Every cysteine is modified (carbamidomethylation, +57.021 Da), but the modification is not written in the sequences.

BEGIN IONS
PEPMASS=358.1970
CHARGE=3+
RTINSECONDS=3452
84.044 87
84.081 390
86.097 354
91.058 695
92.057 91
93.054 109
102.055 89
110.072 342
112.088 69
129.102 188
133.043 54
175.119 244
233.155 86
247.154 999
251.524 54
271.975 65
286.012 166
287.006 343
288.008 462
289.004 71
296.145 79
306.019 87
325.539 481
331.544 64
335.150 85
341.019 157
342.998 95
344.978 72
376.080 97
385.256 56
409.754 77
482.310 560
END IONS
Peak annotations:
175.119	y1
385.256	y3
482.310	y4
296.145	b4++
409.754	y7-H3PO4++
247.154	b4-H3PO4++
325.539	prec-H3PO4+++
86.097	Imm-L/I
112.088	Imm-R-NH3
Proposed sequence: RPRT(ph)PPLR
Estimated confidence: 0.95
Mods: phosphorylation on T4 | Chemical formula: C43H78N17O13P | Calculated mass: 1071.5703 Da | Error: -1.0 ppm | Explained intensity: 42% | Bonds covered: 3 of 7 | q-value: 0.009 | Observed mass: 1071.569 Da | Order taken from the database: R1-T4, P6-L7

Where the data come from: The sample was taken from Caenorhabditis elegans. Sample details: material: whole animals, neuronal proteins labelled by TurboID; genotype: pan-neuronal pkc-1(A160E) gain of function; pan-neuronal TurboID; time: young adult; extract: streptavidin-enriched proteins, phosphopeptides. The proteins had been digested by trypsin. Which instrument and fragmentation? Q Exactive HF and HCD.